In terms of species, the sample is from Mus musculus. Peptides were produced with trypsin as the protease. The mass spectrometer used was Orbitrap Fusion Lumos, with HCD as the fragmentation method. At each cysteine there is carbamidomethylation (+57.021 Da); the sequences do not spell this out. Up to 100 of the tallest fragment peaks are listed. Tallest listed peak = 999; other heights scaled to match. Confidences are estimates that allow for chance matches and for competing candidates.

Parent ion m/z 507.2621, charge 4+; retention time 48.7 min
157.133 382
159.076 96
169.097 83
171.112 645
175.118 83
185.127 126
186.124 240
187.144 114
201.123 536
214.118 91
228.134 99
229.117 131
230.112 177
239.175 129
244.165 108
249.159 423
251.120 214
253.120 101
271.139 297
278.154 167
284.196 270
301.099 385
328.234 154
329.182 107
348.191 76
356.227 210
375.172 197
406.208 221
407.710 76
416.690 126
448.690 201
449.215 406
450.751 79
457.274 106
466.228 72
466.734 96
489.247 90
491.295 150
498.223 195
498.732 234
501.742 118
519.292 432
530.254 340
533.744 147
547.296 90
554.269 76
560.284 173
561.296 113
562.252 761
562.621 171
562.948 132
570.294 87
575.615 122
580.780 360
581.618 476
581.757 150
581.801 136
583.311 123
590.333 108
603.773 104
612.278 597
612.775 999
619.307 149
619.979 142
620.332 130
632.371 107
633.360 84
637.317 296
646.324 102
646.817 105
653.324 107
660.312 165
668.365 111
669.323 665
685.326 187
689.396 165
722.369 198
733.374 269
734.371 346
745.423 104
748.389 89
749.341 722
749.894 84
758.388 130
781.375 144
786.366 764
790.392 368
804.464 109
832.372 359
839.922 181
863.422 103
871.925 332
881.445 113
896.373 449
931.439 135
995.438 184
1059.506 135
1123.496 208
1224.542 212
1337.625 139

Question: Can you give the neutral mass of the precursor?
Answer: (m/z − 1.00728) × 4 = 2025.019 Da.

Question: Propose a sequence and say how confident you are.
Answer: VAIYK[GG]LTGAVM[Oxidation]HYGNMK (firm, 99%)

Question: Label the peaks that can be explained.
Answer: 157.133 (int. AI-CO), 159.076 (int. TG), 171.112 (b2), 185.127 (int. AI), 228.134 (int. GAV), 230.112 (int. TGA), 278.154 (y2), 284.196 (b3), 328.234 (int. K[GG]L-CO), 329.182 (int. TGAV), 348.191 (int. AIY), 356.227 (int. K[GG]L), 375.172 (y6^2), 406.208 (int. YK[GG]), 416.690 (y7-CH4SO^2), 448.690 (y7^2), 449.215 (y4), 457.274 (int. K[GG]LT), 466.228 (y8-CH4SO^2), 498.223 (y8^2), 501.742 (y9-CH4SO^2), 519.292 (int. IYK[GG]), 530.254 (y10-CH4SO^2), 533.744 (y9^2), 562.252 (y10^2), 580.780 (y11-CH4SO^2), 581.618 (y14^3), 603.773 (y11-H2O^2), 612.278 (y5), 612.775 (y11^2), 619.307 (y15^3), 632.371 (int. IYK[GG]L), 637.317 (y12-CH4SO^2), 660.312 (y12-H2O^2), 669.323 (y12^2), 689.396 (b5), 749.341 (y6), 758.388 (y13-CH4SO^2), 781.375 (y13-H2O^2), 790.392 (y13^2), 832.372 (y7-CH4SO), 839.922 (y14-CH4SO^2), 871.925 (y14^2), 896.373 (y7), 931.439 (y8-CH4SO), 995.438 (y8), 1059.506 (y10-CH4SO), 1123.496 (y10), 1224.542 (y11), 1337.625 (y12)

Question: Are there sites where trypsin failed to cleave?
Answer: No, none.

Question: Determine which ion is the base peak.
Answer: The peak at m/z 612.775 belongs to y11^2, i.e. the last 11 residues (TGAVMHYGNMK), charge 2+.

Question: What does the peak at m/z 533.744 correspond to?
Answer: The ion observed at m/z 533.744 is y9^2. It represents the last 9 residues (AVMHYGNMK), charge 2+.